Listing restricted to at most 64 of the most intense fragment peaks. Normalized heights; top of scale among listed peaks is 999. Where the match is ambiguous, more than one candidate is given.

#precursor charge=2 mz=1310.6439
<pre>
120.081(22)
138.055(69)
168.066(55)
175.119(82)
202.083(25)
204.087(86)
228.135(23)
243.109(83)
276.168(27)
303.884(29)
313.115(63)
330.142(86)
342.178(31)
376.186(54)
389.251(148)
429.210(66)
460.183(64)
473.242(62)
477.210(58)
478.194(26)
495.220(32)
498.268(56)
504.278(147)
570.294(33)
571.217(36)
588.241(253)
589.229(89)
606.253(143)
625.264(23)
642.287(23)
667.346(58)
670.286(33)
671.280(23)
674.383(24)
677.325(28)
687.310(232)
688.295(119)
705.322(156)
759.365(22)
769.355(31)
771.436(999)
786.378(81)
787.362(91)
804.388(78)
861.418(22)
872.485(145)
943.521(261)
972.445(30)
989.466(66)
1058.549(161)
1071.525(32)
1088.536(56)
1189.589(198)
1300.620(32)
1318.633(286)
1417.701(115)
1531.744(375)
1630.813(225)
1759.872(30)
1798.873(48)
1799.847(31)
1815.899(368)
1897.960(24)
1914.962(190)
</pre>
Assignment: EFSNQVVGQVNVEMDATPGIDLTR via the M+1 peak 90%
Modified residues: none; Formula: C111H179N31O40S; Monoisotopic mass: 2618.2646 Da; Explained intensity: 86%; Backbone bonds with an ion: 19 of 23; Protein match: Keratin, type I cytoskeletal 13 (KRT13, P13646); Stretches of unproven order: E1-N4, G19-I20
Interpreted peaks:
120.08 immonium F
175.12 y1+
202.08 int. SN
228.14 int. QV
243.11 int. NQ
276.17 y2+
330.14 int. SNQ
342.18 int. NQV
389.25 y3+
429.21 int. SNQV
460.18 b4-H2O+
477.21 int. FSNQ
478.19 b4+
504.28 y4+
588.24 b5-H2O+
589.23 b5-NH3+
606.25 b5+
674.38 y6+
677.33 a6+
687.31 b6-H2O+
688.30 b6-NH3+
705.32 b6+
771.44 y7+
786.38 b7-H2O+
787.36 b7-NH3+
804.39 b7+
861.42 b8+
872.49 y8+
943.52 y9+
972.45 b9-NH3+
989.47 b9+
1058.55 y10+
1088.54 b10+
1189.59 y11+
1300.62 y12-H2O+
1318.63 y12+
1417.70 y13+
1531.74 y14+
1630.81 y15+
1798.87 y17-NH3+
1815.90 y17+
1914.96 y18+

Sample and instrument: Sample source (organism): Homo sapiens. Experimental condition: material: stimulated saliva; extract: LysC and trypsin digest; method: nano-LC C18 reversed phase, Q Exactive HF, top12 DDA HCD. The proteins were cleaved with trypsin. Frag. method: HCD.